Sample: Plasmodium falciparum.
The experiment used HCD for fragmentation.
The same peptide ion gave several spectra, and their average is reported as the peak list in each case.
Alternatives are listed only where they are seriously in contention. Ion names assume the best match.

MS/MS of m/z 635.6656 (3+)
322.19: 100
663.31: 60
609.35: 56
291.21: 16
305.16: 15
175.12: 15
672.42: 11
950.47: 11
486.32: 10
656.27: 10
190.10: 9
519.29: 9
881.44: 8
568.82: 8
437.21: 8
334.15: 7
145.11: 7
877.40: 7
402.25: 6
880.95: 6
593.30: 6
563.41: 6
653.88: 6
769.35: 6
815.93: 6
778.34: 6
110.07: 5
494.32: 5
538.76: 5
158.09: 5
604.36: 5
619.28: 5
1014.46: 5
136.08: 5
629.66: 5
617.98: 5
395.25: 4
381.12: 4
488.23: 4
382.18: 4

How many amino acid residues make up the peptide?
The peptide has 12 residues.

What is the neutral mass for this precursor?
1903.975 Da, from (m/z − 1.00728) × 3.

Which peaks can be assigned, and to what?
y1 +K(itraq4) 291.21; y2 +K(itraq4) 563.41; y6 2+ 519.29; y7 2+ +V 568.82; y9 2+ +GI 653.88; b4 656.27; b5 +I 769.35; y4-H2O 2+ 402.25; p-H2O 3+ 629.66; immonium Y 136.08; cleaved tag 145.11

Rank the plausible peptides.
(itraq4)-MC(cam)YGIVSEEEK(itraq4)K(itraq4) - secure